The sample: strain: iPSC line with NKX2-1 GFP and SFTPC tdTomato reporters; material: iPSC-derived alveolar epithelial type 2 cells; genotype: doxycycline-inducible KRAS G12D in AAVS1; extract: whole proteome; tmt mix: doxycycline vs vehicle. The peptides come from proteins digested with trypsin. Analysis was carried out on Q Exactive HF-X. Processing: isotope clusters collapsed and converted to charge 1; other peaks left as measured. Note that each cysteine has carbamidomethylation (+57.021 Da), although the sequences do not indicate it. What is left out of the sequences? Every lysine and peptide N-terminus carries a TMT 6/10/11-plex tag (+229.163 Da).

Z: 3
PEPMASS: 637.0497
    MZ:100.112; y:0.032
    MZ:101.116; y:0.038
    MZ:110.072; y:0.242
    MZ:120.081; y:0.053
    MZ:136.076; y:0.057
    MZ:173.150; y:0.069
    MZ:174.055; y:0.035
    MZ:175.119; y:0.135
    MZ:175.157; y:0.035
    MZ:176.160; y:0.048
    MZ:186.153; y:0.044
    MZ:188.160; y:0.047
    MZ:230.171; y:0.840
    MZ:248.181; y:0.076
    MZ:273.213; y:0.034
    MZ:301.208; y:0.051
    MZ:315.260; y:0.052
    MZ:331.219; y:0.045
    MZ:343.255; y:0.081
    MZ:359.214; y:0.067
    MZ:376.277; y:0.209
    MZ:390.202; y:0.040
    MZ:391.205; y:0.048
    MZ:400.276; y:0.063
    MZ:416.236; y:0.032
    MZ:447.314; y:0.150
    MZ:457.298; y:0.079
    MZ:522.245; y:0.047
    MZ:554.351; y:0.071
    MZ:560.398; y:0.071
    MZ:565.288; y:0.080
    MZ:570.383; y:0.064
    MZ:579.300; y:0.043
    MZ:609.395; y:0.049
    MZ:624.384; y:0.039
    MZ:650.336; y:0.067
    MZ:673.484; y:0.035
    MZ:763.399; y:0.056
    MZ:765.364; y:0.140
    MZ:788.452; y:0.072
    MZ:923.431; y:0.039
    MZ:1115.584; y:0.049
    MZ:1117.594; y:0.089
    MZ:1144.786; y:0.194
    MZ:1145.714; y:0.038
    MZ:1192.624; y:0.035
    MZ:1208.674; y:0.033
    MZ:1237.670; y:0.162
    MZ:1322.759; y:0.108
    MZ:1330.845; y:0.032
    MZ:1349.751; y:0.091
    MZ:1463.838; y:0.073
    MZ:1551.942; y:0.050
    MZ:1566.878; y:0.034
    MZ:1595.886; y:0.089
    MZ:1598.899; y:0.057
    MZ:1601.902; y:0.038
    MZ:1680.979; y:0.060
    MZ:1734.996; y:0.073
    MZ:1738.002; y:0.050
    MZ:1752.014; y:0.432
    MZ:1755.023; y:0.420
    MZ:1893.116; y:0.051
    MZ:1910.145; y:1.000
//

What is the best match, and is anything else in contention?
EGYADKNLIAK
Probability correct: 99%

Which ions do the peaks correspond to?
136.076 [imm(Y)], 230.171 [cleaved tag], 331.219 [a1], 359.214 [b1], 376.277 [y1], 416.236 [b2], 447.314 [y2], 560.398 [y3], 579.300 [b3], 650.336 [b4], 673.484 [y4], 765.364 [b5], 1144.786 [y6], 1330.845 [y8], 1349.751 [b8]